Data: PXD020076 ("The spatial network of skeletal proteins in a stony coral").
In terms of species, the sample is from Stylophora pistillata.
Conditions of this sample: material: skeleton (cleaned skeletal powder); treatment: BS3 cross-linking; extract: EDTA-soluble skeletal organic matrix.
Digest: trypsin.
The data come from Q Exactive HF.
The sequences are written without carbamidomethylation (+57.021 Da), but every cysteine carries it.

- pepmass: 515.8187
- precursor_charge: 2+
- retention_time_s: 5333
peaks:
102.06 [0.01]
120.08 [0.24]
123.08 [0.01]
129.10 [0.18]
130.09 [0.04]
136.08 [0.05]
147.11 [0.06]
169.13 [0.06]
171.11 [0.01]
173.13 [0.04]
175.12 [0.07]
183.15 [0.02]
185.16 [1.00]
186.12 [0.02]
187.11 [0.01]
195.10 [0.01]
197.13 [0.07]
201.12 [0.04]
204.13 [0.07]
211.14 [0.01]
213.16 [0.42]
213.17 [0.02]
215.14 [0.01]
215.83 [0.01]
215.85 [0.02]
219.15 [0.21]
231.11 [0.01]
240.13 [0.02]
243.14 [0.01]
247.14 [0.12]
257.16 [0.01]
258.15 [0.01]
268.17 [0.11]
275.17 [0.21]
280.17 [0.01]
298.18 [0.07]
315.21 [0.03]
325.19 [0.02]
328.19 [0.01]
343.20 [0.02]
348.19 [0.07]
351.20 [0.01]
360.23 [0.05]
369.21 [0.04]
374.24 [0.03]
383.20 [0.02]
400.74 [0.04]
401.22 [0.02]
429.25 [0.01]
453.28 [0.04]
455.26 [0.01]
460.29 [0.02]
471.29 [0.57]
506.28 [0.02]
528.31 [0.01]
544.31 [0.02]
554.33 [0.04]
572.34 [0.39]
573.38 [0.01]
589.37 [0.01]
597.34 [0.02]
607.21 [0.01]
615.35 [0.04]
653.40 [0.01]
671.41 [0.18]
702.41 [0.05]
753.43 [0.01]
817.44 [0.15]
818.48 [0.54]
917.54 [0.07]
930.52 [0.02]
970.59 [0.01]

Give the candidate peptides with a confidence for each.
1. IVFVTPVAGK [0.99]

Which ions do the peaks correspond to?
185.16: a2
471.29: y5
818.48: y8
213.16: b2
572.34: y6
120.08: immonium F
275.17: y3
219.15: int VF-CO
129.10: y1-H2O
671.41: y7
247.14: int VF
268.17: int PVA
917.54: y9
298.18: int VTP
204.13: y2
348.19: int FVT
197.13: int PV
169.13: int PV-CO
147.11: y1
360.23: b3
369.21: int TPVA
173.13: int VT-CO
201.12: int VT
554.33: y6-H2O
130.09: y1-NH3
400.74: y8-H2O²⁺
374.24: y4
325.19: int PVAG
186.12: y2-H2O
280.17: int VTP-H2O
653.40: y7-H2O
171.11: int VA
257.16: y3-H2O
187.11: y2-NH3
258.15: y3-NH3
Looks chimeric with: VLDELTLAR (2+, m/z 515.30): y1 175.12, b3 328.19, y4 460.29, y6 702.41, y7 817.44, y8 930.52